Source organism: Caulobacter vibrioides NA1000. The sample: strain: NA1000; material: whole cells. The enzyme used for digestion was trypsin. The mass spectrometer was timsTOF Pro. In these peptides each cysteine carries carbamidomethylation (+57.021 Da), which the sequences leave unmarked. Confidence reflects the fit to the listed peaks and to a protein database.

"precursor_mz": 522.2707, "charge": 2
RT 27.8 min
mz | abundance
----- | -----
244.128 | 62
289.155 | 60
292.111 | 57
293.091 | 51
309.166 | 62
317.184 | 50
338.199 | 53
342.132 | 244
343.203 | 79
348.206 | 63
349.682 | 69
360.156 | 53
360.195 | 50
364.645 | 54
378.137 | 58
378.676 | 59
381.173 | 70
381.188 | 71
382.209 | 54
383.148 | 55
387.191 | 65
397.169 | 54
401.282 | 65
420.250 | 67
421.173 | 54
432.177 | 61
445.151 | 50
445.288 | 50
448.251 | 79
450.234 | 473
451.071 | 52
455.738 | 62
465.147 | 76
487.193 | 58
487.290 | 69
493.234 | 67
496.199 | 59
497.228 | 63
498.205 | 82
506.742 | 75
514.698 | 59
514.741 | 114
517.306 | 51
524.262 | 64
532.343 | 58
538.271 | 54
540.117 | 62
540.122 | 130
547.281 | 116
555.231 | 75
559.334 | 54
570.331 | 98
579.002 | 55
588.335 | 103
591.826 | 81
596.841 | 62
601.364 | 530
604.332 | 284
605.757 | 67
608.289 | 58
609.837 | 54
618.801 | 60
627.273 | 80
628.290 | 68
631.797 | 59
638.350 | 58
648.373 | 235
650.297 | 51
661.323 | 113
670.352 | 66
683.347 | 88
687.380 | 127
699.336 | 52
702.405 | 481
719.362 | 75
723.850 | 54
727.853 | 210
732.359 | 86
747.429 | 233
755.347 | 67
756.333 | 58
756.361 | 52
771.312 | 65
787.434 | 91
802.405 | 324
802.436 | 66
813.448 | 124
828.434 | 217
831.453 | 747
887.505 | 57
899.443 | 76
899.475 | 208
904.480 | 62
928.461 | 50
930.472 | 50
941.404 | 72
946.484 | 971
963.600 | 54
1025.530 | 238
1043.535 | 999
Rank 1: PDETAEIIR [near certain, 99%]
PTMs: none | Explained intensity: 36% | Bond coverage: 6 of 8 | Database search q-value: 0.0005 | Protein: Inorganic pyrophosphatase (ppa, Q9AC20) | Location: 159-167 | Observed mass: 1042.527 Da | Residues the ladder does not order: A5-E6, I8-R9
Fragment ions: 401.282 y3; 601.364 y5; 702.405 y6; 831.453 y7; 946.484 y8; 342.132 b3; 756.333 b7; 343.203 y6-17^2; 813.448 y7-18; 928.461 y8-18; 496.199 b5-18; 1043.535 precursor